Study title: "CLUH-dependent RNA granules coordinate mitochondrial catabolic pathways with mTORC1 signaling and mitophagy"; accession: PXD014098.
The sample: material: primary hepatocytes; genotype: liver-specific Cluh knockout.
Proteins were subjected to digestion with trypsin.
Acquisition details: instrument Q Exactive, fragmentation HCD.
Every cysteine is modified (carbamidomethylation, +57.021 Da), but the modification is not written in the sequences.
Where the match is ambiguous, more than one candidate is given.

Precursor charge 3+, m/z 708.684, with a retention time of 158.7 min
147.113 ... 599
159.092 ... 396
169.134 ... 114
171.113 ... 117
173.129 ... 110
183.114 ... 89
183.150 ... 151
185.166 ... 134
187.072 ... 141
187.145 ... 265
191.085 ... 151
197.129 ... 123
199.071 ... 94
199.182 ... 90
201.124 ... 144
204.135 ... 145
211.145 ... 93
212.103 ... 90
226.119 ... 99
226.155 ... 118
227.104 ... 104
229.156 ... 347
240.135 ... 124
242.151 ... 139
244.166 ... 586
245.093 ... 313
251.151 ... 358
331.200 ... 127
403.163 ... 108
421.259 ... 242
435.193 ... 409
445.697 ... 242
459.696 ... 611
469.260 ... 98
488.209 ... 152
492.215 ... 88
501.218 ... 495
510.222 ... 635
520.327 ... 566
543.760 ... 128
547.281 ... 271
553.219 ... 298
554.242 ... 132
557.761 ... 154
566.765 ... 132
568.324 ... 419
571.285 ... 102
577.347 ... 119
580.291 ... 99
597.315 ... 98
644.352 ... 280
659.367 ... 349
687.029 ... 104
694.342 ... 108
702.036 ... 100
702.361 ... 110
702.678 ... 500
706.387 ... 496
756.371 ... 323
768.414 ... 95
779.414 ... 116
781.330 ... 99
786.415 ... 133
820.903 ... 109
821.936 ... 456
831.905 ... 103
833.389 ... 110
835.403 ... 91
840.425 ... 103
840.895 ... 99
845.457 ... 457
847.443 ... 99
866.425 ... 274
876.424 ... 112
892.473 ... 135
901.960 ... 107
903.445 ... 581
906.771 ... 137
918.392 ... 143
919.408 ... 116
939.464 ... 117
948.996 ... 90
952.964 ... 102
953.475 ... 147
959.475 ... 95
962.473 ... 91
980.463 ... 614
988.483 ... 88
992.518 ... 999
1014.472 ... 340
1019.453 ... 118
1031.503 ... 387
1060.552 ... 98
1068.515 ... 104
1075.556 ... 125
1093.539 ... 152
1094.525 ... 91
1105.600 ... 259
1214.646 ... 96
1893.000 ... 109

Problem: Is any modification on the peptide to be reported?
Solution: No reportable modification.

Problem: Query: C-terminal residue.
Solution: That is methionine (M).

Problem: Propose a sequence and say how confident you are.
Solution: HLGIVGECNIQFALHPTSM
Posterior probability: 0.99
Next best: nothing close

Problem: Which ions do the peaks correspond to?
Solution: 251.151 b_2, 421.259 b_4, 435.193 y_4, 469.260 int. FALH, 520.327 b_5, 547.281 b_10 2+, 554.242 y_5-H2O, 577.347 b_6, 702.678 p-H2O 3+, 706.387 b_7, 756.371 y_7, 866.425 b_8, 903.445 y_8, 980.463 b_9, 1014.472 y_9-NH3, 1031.503 y_9, 1093.539 b_10

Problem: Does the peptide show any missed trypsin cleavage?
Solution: Missed sites: 0.